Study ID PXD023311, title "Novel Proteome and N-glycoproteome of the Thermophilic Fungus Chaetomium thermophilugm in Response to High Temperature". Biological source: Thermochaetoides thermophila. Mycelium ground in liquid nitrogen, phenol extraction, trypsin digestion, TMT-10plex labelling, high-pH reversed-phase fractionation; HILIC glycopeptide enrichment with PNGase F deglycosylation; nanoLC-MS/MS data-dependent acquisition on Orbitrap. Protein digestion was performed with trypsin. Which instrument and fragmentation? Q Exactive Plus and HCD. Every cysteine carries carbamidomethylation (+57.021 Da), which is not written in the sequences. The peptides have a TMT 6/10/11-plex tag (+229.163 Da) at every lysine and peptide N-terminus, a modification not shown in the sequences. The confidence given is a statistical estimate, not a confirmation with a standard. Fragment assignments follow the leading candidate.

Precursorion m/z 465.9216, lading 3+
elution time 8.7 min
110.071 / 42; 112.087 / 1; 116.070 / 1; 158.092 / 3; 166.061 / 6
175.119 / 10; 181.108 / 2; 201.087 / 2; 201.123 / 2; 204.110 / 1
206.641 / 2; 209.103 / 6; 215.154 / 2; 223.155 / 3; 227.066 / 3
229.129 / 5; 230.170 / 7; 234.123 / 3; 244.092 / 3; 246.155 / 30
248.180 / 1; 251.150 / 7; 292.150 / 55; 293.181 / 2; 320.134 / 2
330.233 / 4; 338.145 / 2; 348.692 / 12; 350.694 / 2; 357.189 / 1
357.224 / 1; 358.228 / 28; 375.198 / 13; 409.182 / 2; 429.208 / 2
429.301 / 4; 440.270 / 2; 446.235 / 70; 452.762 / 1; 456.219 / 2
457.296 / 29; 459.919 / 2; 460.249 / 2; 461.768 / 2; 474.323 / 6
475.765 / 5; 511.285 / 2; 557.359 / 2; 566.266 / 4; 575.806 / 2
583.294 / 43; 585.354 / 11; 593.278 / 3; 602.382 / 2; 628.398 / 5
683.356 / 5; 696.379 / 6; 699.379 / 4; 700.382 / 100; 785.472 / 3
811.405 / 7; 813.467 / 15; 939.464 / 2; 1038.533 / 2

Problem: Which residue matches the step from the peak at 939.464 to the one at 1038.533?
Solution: The residue matching the gap of 99.069 is valine (V), residue mass 99.068.

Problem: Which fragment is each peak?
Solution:
175.119 y1 +R
246.155 y2 +A
375.198 y3 +E
446.235 y4 +A
583.294 y5 +H
292.150 y5++
696.379 y6 +I
348.692 y6++
811.405 y7 +D
939.464 y8 +Q
1038.533 y9 +V
358.228 b1 +Q
457.296 b2 +V
585.354 b3 +Q
700.382 b4 +D
813.467 b5 +I
475.765 b6++ +H
511.285 b7++ +A
575.806 b8++ +E
158.092 y1-NH3
229.129 y2-NH3
357.189 y3-H2O
429.208 y4-NH3
566.266 y5-NH3
440.270 b2-NH3
683.356 b4-NH3
330.233 a1
429.301 a2
557.359 a3
785.472 a5
459.919 prec-H2O+++
460.249 prec-NH3+++
181.108 internal HA-CO
201.087 internal AE
209.103 internal HA
223.155 internal IH-CO
244.092 internal QD
251.150 internal IH
320.134 internal HAE-H2O
338.145 internal HAE
409.182 internal HAEA
110.071 immonium H
112.087 immonium R-NH3
230.170 intact tag

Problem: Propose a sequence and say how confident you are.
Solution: QVQDIHAEAR
Match confidence: almost certain, 99%
Lower-ranked matches: none

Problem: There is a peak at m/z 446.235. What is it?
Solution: At m/z 446.235 the ion is y4, which denotes the last 4 residues (AEAR), charge 1+.